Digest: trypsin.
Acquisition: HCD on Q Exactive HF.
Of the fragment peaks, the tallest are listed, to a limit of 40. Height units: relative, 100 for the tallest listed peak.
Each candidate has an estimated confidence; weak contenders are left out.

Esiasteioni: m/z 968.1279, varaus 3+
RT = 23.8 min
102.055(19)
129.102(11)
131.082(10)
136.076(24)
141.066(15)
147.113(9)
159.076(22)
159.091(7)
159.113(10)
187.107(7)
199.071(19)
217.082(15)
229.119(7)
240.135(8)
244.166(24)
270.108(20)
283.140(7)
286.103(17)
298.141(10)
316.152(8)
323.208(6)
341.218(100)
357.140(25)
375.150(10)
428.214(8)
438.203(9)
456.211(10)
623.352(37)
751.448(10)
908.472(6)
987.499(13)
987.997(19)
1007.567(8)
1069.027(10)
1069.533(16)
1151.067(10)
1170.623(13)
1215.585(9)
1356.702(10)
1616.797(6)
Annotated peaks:
| m/z | ion |
|---|---|
| 147.11 | y1+ |
| 244.17 | y2+ |
| 341.22 | y3+ |
| 623.35 | y6+ |
| 751.45 | y7+ |
| 1007.57 | y9+ |
| 1170.62 | y10+ |
| 1356.70 | y11+ |
| 908.47 | y15++ |
| 987.50 | y17++ |
| 1069.03 | y18++ |
| 159.08 | b2+ |
| 375.15 | b4+ |
| 129.10 | y1-H2O+ |
| 323.21 | y3-H2O+ |
| 141.07 | b2-H2O+ |
| 270.11 | b3-H2O+ |
| 357.14 | b4-H2O+ |
| 456.21 | b5-H2O+ |
| 131.08 | a2+ |
| 159.11 | int SV-CO |
| 187.11 | int SV |
| 199.07 | int SE-H2O |
| 217.08 | int SE |
| 229.12 | int VE |
| 283.14 | int PGQ |
| 298.14 | int ESV-H2O |
| 316.15 | int ESV |
| 102.06 | imm(E) |
| 136.08 | imm(Y) |
| 159.09 | imm(W) |
| 988.00 | y17++ 13C |
| 1069.53 | y18++ 13C |
Leading candidate: ASESVEYYGTSLMQWYQQKPGQPPK [0.99]
Chemical formula: C131H192N32O41S
Calculated mass: 2901.3643 Da
Share of listed intensity explained: 89%
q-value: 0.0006
Neutral mass: 2901.362 Da
Order taken from the database: A1-S2, E3-S4, V5-Y7, G9-T10, S11-Q14, P20-Q22